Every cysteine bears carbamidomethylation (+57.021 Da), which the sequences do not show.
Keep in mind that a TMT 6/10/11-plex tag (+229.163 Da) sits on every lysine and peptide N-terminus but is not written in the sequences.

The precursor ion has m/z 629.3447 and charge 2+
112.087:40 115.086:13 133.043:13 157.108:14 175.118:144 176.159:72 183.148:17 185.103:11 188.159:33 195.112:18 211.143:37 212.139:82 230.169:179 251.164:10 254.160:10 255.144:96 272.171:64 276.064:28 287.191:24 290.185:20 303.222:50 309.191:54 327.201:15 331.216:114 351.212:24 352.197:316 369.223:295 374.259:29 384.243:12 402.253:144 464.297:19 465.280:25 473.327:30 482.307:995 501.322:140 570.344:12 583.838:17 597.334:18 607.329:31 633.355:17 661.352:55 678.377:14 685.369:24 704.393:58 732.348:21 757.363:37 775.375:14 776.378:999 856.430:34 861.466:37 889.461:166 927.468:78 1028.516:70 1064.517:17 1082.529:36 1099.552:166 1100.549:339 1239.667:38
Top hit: TAVCDIPPR, firm
Theoretical neutral mass: 1256.6750 Da
Precursor error: -0.1 ppm
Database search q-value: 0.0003
Order taken from the database: none
Assigned peaks:
112.087 → imm R-NH3
133.043 → imm C(cam)
157.108 → y1-H2O
175.118 → y1
183.148 → IP-CO internal
195.112 → PP internal
211.143 → IP internal
230.169 → cleaved tag
254.160 → y2-H2O
255.144 → y2-NH3
272.171 → y2
276.064 → CD internal
303.222 → a1
331.216 → b1
351.212 → y3-H2O
352.197 → y3-NH3
369.223 → y3
374.259 → a2
384.243 → b2-H2O
402.253 → b2
464.297 → y4-H2O
465.280 → y4-NH3
473.327 → a3
482.307 → y4
501.322 → b3
597.334 → y5
633.355 → a4
661.352 → b4
757.363 → y6
776.378 → b5
856.430 → y7
861.466 → a6
889.461 → b6
927.468 → y8

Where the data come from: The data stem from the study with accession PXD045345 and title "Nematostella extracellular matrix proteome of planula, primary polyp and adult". Material from Nematostella vectensis was analysed. Experimental condition: material: decellularized mesoglea (extracellular matrix). The peptides come from proteins digested with trypsin. The spectra were recorded on Q Exactive.